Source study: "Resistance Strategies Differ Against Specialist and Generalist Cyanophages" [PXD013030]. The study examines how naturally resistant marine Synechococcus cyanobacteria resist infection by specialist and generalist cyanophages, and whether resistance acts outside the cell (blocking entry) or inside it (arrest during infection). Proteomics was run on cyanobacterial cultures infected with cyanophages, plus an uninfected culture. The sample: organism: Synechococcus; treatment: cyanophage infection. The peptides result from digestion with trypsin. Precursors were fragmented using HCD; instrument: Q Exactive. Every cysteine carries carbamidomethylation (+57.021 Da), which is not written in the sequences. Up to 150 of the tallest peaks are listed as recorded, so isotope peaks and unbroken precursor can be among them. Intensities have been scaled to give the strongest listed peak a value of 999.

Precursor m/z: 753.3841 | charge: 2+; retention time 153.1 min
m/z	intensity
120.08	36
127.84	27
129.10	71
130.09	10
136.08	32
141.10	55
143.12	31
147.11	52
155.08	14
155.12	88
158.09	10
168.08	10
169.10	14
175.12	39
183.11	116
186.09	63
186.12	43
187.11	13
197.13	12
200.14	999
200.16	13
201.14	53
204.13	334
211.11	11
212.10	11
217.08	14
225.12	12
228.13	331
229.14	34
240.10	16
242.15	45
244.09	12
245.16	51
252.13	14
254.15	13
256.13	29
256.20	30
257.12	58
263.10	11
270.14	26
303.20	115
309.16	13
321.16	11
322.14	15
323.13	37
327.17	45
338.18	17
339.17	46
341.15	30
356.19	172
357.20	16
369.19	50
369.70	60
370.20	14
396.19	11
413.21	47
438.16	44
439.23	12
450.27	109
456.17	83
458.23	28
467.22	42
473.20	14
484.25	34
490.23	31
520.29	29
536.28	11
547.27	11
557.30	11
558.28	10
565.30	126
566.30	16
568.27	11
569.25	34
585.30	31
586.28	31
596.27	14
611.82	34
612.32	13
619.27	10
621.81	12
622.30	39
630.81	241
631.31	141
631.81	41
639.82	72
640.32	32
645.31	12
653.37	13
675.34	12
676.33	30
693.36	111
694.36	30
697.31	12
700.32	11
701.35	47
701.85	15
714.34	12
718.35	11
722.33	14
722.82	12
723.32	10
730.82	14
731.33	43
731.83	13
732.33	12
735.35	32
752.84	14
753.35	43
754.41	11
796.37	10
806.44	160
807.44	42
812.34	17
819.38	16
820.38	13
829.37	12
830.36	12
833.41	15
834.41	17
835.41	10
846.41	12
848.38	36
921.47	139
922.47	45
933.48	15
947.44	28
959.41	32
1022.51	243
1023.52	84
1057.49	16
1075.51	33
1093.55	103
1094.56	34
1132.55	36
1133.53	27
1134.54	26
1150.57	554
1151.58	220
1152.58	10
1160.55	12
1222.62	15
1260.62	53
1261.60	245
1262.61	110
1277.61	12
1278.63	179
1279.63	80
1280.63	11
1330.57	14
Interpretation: NIQGATDLQDFVGK, very strong, 99%
Chemical formula: C65H104N18O23; Calculated monoisotopic mass: 1504.7522 Da; Mass error: +1.0 ppm; Observed mass: 1504.754 Da; Order taken from the database: N1-I2
Explained peaks:
* 120.08 = Imm-F
* 129.10 = y1-H2O
* 130.09 = y1-NH3
* 147.11 = y1
* 158.09 = internal QG-CO
* 186.09 = internal QG
* 186.12 = y2-H2O
* 187.11 = y2-NH3
* 200.14 = a2
* 201.14 = a2 13C
* 204.13 = y2
* 211.11 = b2-NH3
* 217.08 = internal TD
* 228.13 = b2
* 229.14 = b2 13C
* 242.15 = internal IQ
* 244.09 = internal QD
* 257.12 = internal QGA
* 263.10 = internal DF
* 303.20 = y3
* 338.18 = b3-H2O
* 339.17 = b3-NH3
* 356.19 = b3
* 357.20 = b3 13C
* 396.19 = b4-NH3
* 413.21 = b4
* 450.27 = y4
* 458.23 = internal TDLQ
* 467.22 = b5-NH3
* 484.25 = b5
* 490.23 = internal QDFV
* 557.30 = a6
* 565.30 = y5
* 566.30 = y5 13C
* 568.27 = b6-NH3
* 585.30 = b6
* 630.81 = y12-H2O 2+
* 631.31 = y12-H2O 2+ 13C
* 639.82 = y12 2+
* 676.33 = y6-NH3
* 693.36 = y6
* 700.32 = b7
* 806.44 = y7
* 807.44 = y7 13C
* 921.47 = y8
* 922.47 = y8 13C
* 1022.51 = y9
* 1023.52 = y9 13C
* 1093.55 = y10
* 1094.56 = y10 13C
* 1150.57 = y11
* 1151.58 = y11 13C
* 1152.58 = y11 13C2
* 1260.62 = y12-H2O
* 1261.60 = y12-NH3
* 1262.61 = y12-NH3 13C
* 1278.63 = y12
* 1279.63 = y12 13C
* 1280.63 = y12 13C2